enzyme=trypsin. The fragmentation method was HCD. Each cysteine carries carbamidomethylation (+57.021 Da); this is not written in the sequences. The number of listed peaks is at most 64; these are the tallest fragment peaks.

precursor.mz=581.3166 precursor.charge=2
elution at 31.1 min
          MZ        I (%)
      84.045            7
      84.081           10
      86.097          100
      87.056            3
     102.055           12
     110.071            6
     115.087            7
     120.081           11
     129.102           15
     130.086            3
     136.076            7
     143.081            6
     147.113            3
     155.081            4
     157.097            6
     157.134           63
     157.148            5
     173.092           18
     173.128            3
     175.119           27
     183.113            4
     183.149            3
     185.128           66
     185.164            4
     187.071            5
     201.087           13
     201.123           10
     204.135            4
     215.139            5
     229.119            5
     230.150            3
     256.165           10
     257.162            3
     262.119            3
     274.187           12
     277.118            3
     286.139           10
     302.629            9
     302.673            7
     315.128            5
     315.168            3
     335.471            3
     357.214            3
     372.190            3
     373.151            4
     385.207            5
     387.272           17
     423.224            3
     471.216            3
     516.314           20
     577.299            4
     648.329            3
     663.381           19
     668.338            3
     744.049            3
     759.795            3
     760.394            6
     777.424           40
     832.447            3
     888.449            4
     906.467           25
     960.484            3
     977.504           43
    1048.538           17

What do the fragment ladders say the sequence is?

The neutral mass is 1160.619 Da for the 2+ precursor at m/z 581.3166.

y series, C-terminal end first, starting from the mass of water plus a proton (19.018):
y1 175.119: +156.101 = R
y2 274.187: +99.068 = V
y3 387.272: +113.085 = L/I
y4 516.314: +129.042 = E
y5 663.381: +147.067 = F
y6 777.424: +114.043 = N
y7 906.467: +129.043 = E
y8 977.504: +71.037 = A
y9 1048.538: +71.034 = A
MH+ exceeds the last y ion by 113.09, corresponding to L/I

Take a proton (1.007) as the start and read the b series from the N-terminus:
b2 185.128: +184.121 = a gap that could be A + L/I
b3 256.165: +71.037 = A
b4 385.207: +129.042 = E
b? 888.449: +503.242 = a stretch of undetermined residues
Mass difference, last b ion to MH+ minus H2O: 255.17 = a gap that could be R + V

Assigned peptide LAAENFELVR, theoretical mass 1160.619 Da. Telling L from I takes more than these masses.

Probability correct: 0.99
Peak labels:
84.05,immonium E-H2O
86.10,immonium L/I
87.06,immonium N
102.06,immonium E
115.09,internal AA-CO
120.08,immonium F
143.08,internal AA
157.13,a2
173.09,internal AE-CO
175.12,y1
185.13,b2
201.09,internal AE
256.17,b3
257.16,y2-NH3
262.12,internal NF
274.19,y2
277.12,internal FE
315.13,internal AEN
357.21,a4
385.21,b4
387.27,y3
516.31,y4
663.38,y5
760.39,y6-NH3
777.42,y6
888.45,b8
906.47,y7
960.48,y8-NH3
977.50,y8
1048.54,y9